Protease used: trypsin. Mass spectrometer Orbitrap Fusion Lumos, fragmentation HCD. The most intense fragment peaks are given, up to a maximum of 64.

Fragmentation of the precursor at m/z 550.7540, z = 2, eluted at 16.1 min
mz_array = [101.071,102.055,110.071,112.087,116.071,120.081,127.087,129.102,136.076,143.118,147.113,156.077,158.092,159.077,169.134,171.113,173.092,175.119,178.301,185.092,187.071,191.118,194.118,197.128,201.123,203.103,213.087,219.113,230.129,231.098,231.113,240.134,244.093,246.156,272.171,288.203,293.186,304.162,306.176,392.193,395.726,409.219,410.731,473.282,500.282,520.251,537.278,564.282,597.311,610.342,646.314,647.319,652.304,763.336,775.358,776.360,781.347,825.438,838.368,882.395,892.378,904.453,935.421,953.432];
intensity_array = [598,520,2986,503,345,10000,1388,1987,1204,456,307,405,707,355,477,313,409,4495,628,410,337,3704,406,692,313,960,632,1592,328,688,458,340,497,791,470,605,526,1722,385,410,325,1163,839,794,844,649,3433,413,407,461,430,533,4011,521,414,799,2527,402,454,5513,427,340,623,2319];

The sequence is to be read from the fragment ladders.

In neutral form, the 2+ precursor at m/z 550.7540 has a mass of 1099.493 Da.

y-ion ladder, read starting at the C-terminus, from H2O plus a proton (19.018):
y1 175.119: +156.101 = R
y2 246.156: +71.037 = A
y3 409.219: +163.063 = Y
y4 537.278: +128.059 = Q
y5 652.304: +115.026 = D
y6 781.347: +129.043 = E
y7 882.395: +101.048 = T
y8 953.432: +71.037 = A
Whole peptide (MH+) minus the last y ion: 147.07 = F

With a calculated mass of 1099.493 Da, FATEDQYAR is the matched peptide.

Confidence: secure
Assigned peaks: 101.07 [Q immonium], 102.06 [E immonium], 112.09 [R-NH3 immonium], 120.08 [F immonium], 136.08 [Y immonium], 158.09 [y1-NH3], 173.09 [internal-AT], 175.12 [y1], 191.12 [a2], 203.10 [internal-TE-CO], 213.09 [internal-TE-H2O], 219.11 [b2], 231.10 [internal-TE], 244.09 [internal-DQ], 246.16 [y2], 392.19 [y3-NH3], 409.22 [y3], 520.25 [y4-NH3], 537.28 [y4], 652.30 [y5], 763.34 [y6-H2O], 781.35 [y6], 882.40 [y7], 935.42 [y8-H2O], 953.43 [y8]